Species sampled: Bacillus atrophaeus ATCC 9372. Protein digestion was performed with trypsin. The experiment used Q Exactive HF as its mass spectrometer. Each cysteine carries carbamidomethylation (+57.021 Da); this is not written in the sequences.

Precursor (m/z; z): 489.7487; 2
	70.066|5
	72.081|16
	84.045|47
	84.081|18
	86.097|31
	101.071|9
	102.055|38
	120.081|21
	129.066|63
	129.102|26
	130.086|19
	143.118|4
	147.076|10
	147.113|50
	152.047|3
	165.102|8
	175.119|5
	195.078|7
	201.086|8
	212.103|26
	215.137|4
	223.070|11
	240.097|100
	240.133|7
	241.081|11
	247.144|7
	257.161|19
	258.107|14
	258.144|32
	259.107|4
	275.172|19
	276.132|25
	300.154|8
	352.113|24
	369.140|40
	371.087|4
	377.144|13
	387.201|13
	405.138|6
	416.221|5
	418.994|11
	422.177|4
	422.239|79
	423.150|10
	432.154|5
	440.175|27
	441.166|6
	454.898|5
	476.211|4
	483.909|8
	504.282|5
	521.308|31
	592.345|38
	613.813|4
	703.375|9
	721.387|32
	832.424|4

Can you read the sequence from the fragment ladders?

Precursor: m/z 489.7487; charge: 2+; neutral mass: 977.483 Da.

y series read C-terminus first; origin at water plus a proton (19.018):
y1 147.113: +128.095 = K
y2 275.172: +128.059 = Q
y3 422.239: +147.067 = F
y4 521.308: +99.069 = V
y5 592.345: +71.037 = A
y6 721.387: +129.042 = E
Final y -> MH+: 257.10 = maybe A + W, or C(+57.02) + P, or E + Q; order not shown

That gives (257.10 Da)EAVFQK; these steps do not settle the rest.

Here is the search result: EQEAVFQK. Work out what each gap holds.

- EQ: calculated 257.101, observed 257.10
The whole peptide comes to 977.482 Da, against 977.483 measured.

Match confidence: firm
Peak annotations: y1 = 147.113 | y2 = 275.172 | y3 = 422.239 | y4 = 521.308 | y5 = 592.345 | y6 = 721.387 | b2 = 258.107 | y1-H2O = 129.102 | y1-NH3 = 130.086 | y2-H2O = 257.161 | y2-NH3 = 258.144 | y4-NH3 = 504.282 | y6-H2O = 703.375 | y7-NH3 = 832.424 | y7-H2O²⁺ = 416.221 | b2-H2O = 240.097 | b2-NH3 = 241.081 | b3-H2O = 369.140 | b4-H2O = 440.175 | b4-NH3 = 441.166 | a1 = 102.055 | internal-EA = 201.086 | internal-VF = 247.144 | internal-FQ = 276.132 | internal-EAV = 300.154 | V immonium = 72.081 | E-H2O immonium = 84.045 | K-NH3 immonium = 84.081 | Q immonium = 101.071 | F immonium = 120.081